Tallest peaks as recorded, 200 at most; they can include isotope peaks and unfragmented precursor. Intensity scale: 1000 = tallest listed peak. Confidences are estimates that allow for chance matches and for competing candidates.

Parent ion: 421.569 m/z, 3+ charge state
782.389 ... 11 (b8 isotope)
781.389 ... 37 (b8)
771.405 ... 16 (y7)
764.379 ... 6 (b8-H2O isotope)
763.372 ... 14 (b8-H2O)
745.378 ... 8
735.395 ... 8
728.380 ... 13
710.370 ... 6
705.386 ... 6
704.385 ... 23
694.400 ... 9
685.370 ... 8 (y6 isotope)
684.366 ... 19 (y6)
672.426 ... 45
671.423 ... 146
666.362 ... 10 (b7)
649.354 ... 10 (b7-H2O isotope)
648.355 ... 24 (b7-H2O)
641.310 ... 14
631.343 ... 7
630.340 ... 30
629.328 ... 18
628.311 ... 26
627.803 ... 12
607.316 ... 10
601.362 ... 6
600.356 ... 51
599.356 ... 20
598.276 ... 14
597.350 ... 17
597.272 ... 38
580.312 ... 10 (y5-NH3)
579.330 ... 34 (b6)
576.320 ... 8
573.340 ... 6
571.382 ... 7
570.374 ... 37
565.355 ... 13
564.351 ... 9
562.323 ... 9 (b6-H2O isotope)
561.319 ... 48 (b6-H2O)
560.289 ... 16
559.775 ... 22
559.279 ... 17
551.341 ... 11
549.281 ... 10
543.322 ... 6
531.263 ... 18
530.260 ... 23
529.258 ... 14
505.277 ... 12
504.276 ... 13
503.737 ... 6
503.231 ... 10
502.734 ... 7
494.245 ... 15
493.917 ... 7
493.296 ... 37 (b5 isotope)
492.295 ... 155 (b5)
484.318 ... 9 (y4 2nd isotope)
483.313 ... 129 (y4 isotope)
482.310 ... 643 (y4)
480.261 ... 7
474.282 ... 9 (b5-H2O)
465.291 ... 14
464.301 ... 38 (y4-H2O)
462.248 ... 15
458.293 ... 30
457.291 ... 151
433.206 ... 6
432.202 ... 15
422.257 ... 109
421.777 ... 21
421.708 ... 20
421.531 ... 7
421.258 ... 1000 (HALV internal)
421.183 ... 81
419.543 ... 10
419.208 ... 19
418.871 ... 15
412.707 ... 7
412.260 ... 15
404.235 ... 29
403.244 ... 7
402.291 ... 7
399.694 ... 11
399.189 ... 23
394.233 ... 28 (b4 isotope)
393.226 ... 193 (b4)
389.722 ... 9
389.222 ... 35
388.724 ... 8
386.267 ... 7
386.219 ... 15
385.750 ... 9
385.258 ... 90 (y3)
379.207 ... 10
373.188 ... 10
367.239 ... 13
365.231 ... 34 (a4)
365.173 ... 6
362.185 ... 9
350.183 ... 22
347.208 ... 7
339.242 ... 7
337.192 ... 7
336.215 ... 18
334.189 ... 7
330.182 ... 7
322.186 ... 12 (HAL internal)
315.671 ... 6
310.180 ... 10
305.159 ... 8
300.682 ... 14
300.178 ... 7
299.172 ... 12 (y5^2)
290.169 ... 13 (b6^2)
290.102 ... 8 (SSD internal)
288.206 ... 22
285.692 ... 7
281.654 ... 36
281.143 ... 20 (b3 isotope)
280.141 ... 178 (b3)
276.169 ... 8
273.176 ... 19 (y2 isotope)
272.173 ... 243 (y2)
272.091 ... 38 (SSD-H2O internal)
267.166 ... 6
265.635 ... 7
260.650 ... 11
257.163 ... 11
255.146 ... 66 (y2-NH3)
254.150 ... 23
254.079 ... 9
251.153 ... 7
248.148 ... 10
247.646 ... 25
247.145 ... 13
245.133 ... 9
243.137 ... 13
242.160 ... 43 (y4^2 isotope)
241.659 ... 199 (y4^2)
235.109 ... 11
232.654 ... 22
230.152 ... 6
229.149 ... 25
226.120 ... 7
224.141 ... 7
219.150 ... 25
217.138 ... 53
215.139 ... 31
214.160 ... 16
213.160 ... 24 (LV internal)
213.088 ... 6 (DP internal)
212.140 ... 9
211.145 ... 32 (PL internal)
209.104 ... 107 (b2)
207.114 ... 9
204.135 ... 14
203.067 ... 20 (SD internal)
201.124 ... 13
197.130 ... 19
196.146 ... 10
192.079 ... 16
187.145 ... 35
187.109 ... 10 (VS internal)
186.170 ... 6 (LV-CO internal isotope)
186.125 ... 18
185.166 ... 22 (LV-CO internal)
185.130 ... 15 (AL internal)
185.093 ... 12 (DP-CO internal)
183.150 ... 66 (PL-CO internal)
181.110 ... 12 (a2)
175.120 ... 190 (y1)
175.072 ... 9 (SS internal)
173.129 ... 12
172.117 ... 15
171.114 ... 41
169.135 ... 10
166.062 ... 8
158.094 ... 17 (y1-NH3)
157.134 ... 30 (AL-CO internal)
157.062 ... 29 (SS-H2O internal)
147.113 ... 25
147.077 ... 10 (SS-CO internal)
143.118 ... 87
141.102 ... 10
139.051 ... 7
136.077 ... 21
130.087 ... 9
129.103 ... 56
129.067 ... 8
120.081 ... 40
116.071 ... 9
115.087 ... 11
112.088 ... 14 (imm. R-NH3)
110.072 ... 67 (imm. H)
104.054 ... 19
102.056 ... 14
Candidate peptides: {"AHALVSSDPLPR": "99%"}
Modifications: none | Molecular formula: C55H91N17O17 | Share of listed intensity explained: 61% | Bond coverage: 10 of 11 | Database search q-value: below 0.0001 | From protein: Amino acid ABC transporter, periplasmic amino acid-binding protein (DVU_0675, Q72EA3)

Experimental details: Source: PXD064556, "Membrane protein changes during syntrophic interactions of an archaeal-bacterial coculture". Species listed for the study: Nitratidesulfovibrio vulgaris str. Hildenborough and Methanococcus maripaludis S2. Conditions of this sample: material: whole cells; medium: CCMA medium, anaerobic, 37 °C; time: stationary phase. Proteolytic enzyme: trypsin. Spectra were acquired by HCD fragmentation; the instrument was Orbitrap Exploris 480.